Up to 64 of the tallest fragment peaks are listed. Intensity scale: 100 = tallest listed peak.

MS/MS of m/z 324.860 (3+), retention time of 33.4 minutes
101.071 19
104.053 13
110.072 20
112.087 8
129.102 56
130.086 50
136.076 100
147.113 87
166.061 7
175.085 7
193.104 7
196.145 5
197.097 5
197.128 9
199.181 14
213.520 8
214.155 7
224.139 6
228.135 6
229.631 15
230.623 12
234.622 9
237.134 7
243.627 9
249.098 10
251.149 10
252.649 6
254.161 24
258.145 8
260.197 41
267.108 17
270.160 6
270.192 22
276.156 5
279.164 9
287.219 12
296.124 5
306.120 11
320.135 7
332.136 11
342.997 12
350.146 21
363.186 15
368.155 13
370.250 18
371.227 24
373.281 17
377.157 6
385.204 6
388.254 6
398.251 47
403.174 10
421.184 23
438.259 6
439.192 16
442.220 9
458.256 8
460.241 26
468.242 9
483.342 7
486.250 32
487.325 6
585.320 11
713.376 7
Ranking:
  PRMTVQIK (almost certain)
Modified residues: none
Molecular formula: C42H77N13O11S
Calculated mass: 971.5586 Da
Backbone bonds with an ion: 7 of 7
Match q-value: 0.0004
Protein: Cytoplasmic aconitate hydratase (Aco1, P28271)
Residues: 845-852
Neutral mass: 971.558 Da
Residues the ladder does not order: none
Ion assignments: 147.11 [y1]; 260.20 [y2]; 388.25 [y3]; 487.33 [y4]; 438.26 [y7²⁺]; 254.16 [b2]; 385.20 [b3]; 193.10 [b3²⁺]; 486.25 [b4]; 243.63 [b4²⁺]; 585.32 [b5]; 713.38 [b6]; 129.10 [y1-H2O]; 130.09 [y1-NH3]; 371.23 [y3-NH3]; 237.13 [b2-NH3]; 468.24 [b4-H2O]; 234.62 [b4-H2O²⁺]; 458.26 [a4]; 101.07 [imm(Q)]; 104.05 [imm(M)]; 112.09 [imm(R-NH3)]

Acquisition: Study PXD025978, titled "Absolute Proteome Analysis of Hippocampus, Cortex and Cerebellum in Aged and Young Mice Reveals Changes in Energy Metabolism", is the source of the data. The sample derives from Mus musculus. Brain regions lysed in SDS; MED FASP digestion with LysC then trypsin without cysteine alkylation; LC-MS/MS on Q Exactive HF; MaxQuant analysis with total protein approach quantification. Sample details: strain: C57BL/10J; extract: SDS lysate, MED FASP LysC and trypsin digest. Enzyme used for proteolysis: trypsin. Acquisition details: instrument Q Exactive HF, fragmentation HCD.